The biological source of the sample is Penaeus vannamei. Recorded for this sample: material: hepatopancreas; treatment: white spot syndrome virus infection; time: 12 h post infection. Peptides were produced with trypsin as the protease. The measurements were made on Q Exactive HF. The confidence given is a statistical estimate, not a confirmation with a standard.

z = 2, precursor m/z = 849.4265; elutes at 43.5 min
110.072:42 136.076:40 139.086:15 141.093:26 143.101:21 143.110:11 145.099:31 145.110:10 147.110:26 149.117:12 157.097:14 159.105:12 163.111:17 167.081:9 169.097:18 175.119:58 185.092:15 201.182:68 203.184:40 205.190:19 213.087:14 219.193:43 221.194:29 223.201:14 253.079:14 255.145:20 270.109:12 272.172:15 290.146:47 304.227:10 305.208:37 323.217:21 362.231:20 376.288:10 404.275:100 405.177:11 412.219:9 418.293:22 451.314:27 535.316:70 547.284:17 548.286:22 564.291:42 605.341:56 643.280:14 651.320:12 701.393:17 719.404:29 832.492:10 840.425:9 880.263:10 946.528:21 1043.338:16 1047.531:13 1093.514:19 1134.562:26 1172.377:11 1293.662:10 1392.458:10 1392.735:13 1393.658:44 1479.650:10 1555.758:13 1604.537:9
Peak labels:
175.119,y1
255.145,y2-NH3
272.172,y2
362.231,b1
564.291,b3
605.341,y5
651.320,b4
840.425,parent-H2O²⁺
1047.531,y9
1093.514,b8
1134.562,y10
Rank 1: [iTRAQ8plex]-GSDSPMVDVFSPR
Chance of being right: 99%
PTMs: an iTRAQ 8-plex tag on the N-terminus
Chemical formula: C66[13C]7H116N19[15N]O24S
Backbone bonds with an ion: 6 of 12
Neutral mass: 1696.838 Da
Residues the ladder does not order: S2-D3, P5-D8, V9-S11